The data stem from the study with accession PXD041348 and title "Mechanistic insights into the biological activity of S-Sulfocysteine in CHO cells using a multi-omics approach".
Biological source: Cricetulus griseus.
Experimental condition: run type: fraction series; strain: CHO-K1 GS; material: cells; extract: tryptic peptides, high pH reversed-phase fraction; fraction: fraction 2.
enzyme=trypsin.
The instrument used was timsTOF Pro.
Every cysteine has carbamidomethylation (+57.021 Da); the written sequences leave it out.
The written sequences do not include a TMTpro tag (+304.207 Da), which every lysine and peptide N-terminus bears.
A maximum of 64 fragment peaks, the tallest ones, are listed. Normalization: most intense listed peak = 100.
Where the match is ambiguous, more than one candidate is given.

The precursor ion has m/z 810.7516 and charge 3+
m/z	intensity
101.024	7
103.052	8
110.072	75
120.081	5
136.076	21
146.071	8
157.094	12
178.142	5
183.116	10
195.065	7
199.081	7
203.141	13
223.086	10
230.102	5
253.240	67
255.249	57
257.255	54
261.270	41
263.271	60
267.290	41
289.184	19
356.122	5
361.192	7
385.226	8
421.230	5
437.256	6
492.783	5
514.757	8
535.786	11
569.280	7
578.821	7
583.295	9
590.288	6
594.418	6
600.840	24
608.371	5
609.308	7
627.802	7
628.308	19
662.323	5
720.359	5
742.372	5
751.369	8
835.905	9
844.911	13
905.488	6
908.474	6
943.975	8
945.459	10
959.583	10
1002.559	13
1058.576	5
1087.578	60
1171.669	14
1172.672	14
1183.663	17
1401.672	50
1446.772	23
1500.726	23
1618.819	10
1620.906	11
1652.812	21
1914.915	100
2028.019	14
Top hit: NDANPETHAFVTSPEIVTAL
Estimated probability: 35%
Fragment ions: 203.141 [y2] | 945.459 [b6] | 627.802 [b9^2] | 1401.672 [b10] | 1500.726 [b11] | 844.911 [b13^2] | 1914.915 [b15] | 2028.019 [b16] | 742.372 [b11-17^2] | 835.905 [b13-18^2] | 110.072 [imm(H)] | 120.081 [imm(F)]